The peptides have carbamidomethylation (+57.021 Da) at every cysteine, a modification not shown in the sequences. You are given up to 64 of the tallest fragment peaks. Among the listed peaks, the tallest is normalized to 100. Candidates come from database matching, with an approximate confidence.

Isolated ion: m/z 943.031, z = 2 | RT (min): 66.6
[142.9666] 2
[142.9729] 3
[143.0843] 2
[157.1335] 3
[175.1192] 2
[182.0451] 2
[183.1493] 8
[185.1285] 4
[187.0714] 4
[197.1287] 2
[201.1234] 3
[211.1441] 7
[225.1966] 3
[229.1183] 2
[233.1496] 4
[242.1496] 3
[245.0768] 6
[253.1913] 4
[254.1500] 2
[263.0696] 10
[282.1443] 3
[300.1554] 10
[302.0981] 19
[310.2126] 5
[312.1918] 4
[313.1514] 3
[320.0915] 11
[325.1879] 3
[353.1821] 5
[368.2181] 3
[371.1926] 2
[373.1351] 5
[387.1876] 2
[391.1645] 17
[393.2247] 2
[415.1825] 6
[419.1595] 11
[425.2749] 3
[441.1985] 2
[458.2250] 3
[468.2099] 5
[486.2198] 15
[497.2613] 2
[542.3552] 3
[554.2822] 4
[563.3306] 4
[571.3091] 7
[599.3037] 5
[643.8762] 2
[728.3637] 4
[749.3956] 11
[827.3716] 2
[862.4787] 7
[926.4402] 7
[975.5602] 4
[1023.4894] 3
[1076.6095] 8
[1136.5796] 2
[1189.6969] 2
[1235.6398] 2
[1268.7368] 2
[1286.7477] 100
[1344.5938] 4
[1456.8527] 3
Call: ALDEGIPLTLIGEAVFAR
Confidence in the match: very high, 99%
Formula: C86H141N21O26
Share of listed intensity explained: 66%
Bonds covered: 13 of 17
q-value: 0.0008
Source protein: 6-phosphogluconate dehydrogenase, decarboxylating (gnd, L7VV64)
Residues: 271-288
Neutral mass: 1884.047 Da
Cleavage: one end was not made by the enzyme
Interpreted peaks:
[142.9666] 2 none
[142.9729] 3 none
[143.0843] 2 none
[157.1335] 3 a2
[175.1192] 2 y1
[182.0451] 2 none
[183.1493] 8 internal IP-28
[185.1285] 4 b2
[187.0714] 4 internal EG
[197.1287] 2 none
[201.1234] 3 internal LD-28
[211.1441] 7 internal IP
[225.1966] 3 none
[229.1183] 2 internal LD
[233.1496] 4 none
[242.1496] 3 none
[245.0768] 6 internal DE
[253.1913] 4 none
[254.1500] 2 none
[263.0696] 10 none
[282.1443] 3 b3-18
[300.1554] 10 b3
[302.0981] 19 internal DEG
[310.2126] 5 none
[312.1918] 4 internal PLT
[313.1514] 3 none
[320.0915] 11 none
[325.1879] 3 none
[353.1821] 5 none
[368.2181] 3 none
[371.1926] 2 internal IGEA
[373.1351] 5 none
[387.1876] 2 none
[391.1645] 17 none
[393.2247] 2 y3
[415.1825] 6 internal LDEG
[419.1595] 11 none
[425.2749] 3 internal IPLT
[441.1985] 2 none
[458.2250] 3 a5
[468.2099] 5 b5-18
[486.2198] 15 b5
[497.2613] 2 none
[542.3552] 3 none
[554.2822] 4 none
[563.3306] 4 y5
[571.3091] 7 a6
[599.3037] 5 b6
[643.8762] 2 y12(2+)
[728.3637] 4 none
[749.3956] 11 y7
[827.3716] 2 none
[862.4787] 7 y8
[926.4402] 7 none
[975.5602] 4 y9
[1023.4894] 3 none
[1076.6095] 8 y10
[1136.5796] 2 none
[1189.6969] 2 y11
[1235.6398] 2 none
[1268.7368] 2 y12-18
[1286.7477] 100 y12
[1344.5938] 4 none
[1456.8527] 3 y14

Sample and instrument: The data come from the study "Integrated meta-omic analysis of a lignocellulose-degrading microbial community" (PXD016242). Recorded for this sample: organism: SEM1b microbial consortium (Ruminiclostridium thermocellum, Coprothermobacter proteolyticus, Methanothermobacter thermautotrophicus and others); material: cells from culture; medium: spruce cellulose medium; time: 38 h. Peptides were generated by digestion with trypsin. The peptide ions were fragmented by HCD; the mass spectrometer was Q Exactive.